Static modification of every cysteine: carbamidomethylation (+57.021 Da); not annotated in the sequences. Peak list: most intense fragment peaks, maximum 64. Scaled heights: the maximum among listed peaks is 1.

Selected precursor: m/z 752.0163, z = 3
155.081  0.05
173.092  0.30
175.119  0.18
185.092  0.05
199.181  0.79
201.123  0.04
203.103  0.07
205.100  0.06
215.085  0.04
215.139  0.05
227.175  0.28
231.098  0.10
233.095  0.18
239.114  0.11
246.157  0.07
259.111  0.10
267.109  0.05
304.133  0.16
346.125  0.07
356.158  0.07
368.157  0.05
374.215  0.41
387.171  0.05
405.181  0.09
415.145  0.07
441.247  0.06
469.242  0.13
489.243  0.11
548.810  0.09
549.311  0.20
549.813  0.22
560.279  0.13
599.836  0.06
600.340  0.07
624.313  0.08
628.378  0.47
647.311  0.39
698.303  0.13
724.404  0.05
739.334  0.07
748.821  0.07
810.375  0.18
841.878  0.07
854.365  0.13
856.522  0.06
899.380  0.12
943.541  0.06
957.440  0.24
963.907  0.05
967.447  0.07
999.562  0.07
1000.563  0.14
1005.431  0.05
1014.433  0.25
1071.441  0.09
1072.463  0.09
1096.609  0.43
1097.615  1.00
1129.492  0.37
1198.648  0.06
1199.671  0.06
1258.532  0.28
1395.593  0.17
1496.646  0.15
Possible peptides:
* LLTEDSVTHEGDFYSADQAR - 99%
Modifications: none | Formula: C96H144N26O37 | Calculated mass: 2253.0186 Da | Precursor mass error: +3.8 ppm | Bonds covered: 17 of 19 | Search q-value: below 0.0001 | Stretches of unproven order: S6-V7
Annotation: y1 = 175.119; y2 = 246.157; y3 = 374.215; y4 = 489.243; y5 = 560.279; y6 = 647.311; y7 = 810.375; y8 = 957.440; y9 = 1072.463; y10 = 1129.492; y11 = 1258.532; y12 = 1395.593; y12(2+) = 698.303; y13 = 1496.646; y13(2+) = 748.821; y15(2+) = 841.878; y16(2+) = 899.380; y17(2+) = 963.907; y18(2+) = 1014.433; b2 = 227.175; y18-H2O(2+) = 1005.431; a2 = 199.181; VT internal = 201.123; TE-CO internal = 203.103; LT internal = 215.139; TE internal = 231.098; TH internal = 239.114; HE internal = 267.109; TED internal = 346.125; THE internal = 368.157
Probable second peptide in the scan: TAMTPGSNIPLTAAR (2+), giving b2 = 173.092; b3 = 304.133; b4 = 405.181; y6 = 628.378; y10 = 999.562; y11 = 1096.609

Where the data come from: The sample was sourced from Streptomyces peucetius subsp. caesius. For digestion, trypsin was used. Mass spectrometer: Q Exactive HF. Fragmentation method: HCD.